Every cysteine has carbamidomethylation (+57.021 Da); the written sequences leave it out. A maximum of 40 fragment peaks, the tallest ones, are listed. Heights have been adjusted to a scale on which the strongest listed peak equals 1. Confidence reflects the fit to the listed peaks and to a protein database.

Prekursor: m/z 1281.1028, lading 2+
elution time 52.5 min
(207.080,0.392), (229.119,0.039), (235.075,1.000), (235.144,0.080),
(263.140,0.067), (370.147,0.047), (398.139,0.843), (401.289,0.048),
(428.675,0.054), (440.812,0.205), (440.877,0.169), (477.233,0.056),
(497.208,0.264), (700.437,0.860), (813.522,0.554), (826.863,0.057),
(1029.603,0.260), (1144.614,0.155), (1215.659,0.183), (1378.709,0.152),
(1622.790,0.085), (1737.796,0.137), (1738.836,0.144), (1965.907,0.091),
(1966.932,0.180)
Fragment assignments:
- b2, 235.075
- y6, 700.437
- b3, 398.139
- y7, 813.522
- a2, 207.080
- b4, 497.208
- y9, 1029.603
- y11, 1215.659
- y10, 1144.614
- y12, 1378.709
- y17, 1965.907
- y14, 1622.790
- int YV-28, 235.144
- int YV, 263.140
- int YVVD, 477.233
- y3, 401.289
- a3, 370.147
- int DL, 229.119
Plausible peptides:
1. M[Dioxidation]AYVVDLDDEYADTDIPTTLIR	fairly high
Modified residues: dioxidation on M1; Calculated mass: 2560.1891 Da; Mass error: +0.8 ppm; Intensity explained: 85%; Backbone bonds with an ion: 12 of 21; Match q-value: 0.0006; Organism: Homo sapiens; Residues whose order the peaks leave open: M1-A2, D6-D8, D9-E10, T14-D15, P17-T19, L20-R22

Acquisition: This sample is of Homo sapiens origin. Sample conditions: strain: Flp-In T-REx HEK293; material: cell lysate; genotype: stable expression of EGFP-CALCOCO1; treatment: bait: EGFP-CALCOCO1; extract: GFP immunoprecipitate. Proteolysis: trypsin. The fragmentation method was HCD, and the measurements were made on Q Exactive.